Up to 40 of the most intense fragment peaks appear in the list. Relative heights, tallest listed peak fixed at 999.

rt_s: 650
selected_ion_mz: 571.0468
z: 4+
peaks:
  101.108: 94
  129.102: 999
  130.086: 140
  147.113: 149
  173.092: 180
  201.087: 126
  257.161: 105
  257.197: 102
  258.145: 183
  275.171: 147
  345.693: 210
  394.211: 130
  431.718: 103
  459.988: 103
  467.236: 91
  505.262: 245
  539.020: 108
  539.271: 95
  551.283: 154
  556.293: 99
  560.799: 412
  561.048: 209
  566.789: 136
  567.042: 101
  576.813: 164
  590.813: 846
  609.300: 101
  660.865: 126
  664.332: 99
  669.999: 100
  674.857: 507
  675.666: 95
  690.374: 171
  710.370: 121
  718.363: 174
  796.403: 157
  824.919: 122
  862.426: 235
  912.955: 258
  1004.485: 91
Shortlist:
1. KKAEGGGGGGRPGAPAAGDGKTEQK [0.99]
PTMs: none
Theoretical neutral mass: 2280.1571 Da
Precursor mass error: +0.4 ppm
Matched intensity: 81%
Cleavages seen: 11 of 24
From protein: Heterogeneous nuclear ribonucleoprotein U (HNRNPU, Q00839)
Species: Homo sapiens
Observed mass: 2280.158 Da
Peaks accounted for:
147.113	y1+
275.171	y2+
505.262	y4+
690.374	y6+
345.693	y6++
862.426	y8+
431.718	y8++
467.236	y9++
551.283	y11++
912.955	y21++
675.666	y23+++
718.363	y24+++
539.020	y24++++
257.197	b2+
129.102	b2++
590.813	b14++
394.211	b14+++
674.857	b16++
710.370	b17++
796.403	b19++
824.919	b20++
130.086	y1-NH3+
257.161	y2-H2O+
258.145	y2-NH3+
101.108	a1+
566.789	parent-NH3++++
173.092	internal AE-CO
201.087	internal AE
539.271	y24++++ isotope
567.042	parent-NH3++++ isotope

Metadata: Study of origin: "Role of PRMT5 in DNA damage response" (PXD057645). organism=Homo sapiens. Experimental condition: treatment: untreated. The digest was prepared with trypsin. The instrument in this experiment was Orbitrap Exploris 240; ions were fragmented by HCD.